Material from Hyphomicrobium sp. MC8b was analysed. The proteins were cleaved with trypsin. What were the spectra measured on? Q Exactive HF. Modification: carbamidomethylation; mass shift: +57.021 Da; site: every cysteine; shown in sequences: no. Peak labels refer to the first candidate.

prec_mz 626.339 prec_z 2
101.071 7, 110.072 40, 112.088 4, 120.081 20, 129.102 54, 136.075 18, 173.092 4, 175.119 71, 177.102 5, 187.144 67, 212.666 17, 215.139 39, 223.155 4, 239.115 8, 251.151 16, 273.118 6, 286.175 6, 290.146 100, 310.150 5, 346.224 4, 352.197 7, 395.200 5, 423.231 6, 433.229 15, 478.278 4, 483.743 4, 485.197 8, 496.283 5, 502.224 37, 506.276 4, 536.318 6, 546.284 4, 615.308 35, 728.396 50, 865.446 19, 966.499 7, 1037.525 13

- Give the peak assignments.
  110.072 -> imm(H), 112.088 -> imm(R-NH3), 173.092 -> int(AT), 175.119 -> y1, 187.144 -> a2, 215.139 -> b2, 223.155 -> int(HL-CO), 239.115 -> int(TH), 251.151 -> int(HL), 273.118 -> y2-NH3, 286.175 -> b3, 290.146 -> y2, 310.150 -> int(ATH), 352.197 -> int(THL), 423.231 -> int(LATH), 433.229 -> y7++, 485.197 -> y4-NH3, 502.224 -> y4, 506.276 -> b5-H2O, 615.308 -> y5, 728.396 -> y6, 865.446 -> y7, 966.499 -> y8, 1037.525 -> y9

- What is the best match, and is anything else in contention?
  TLATHLLPDDR - 99%

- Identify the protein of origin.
  Phosphoenolpyruvate carboxylase (SAMN04488557_3110, A0A1I7NRU6, Hyphomicrobium facile), residues 785 to 795; number of other genes with the same peptide: 1.

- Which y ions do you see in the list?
  y1, y2, y4, y5, y6, y7, y8 and y9.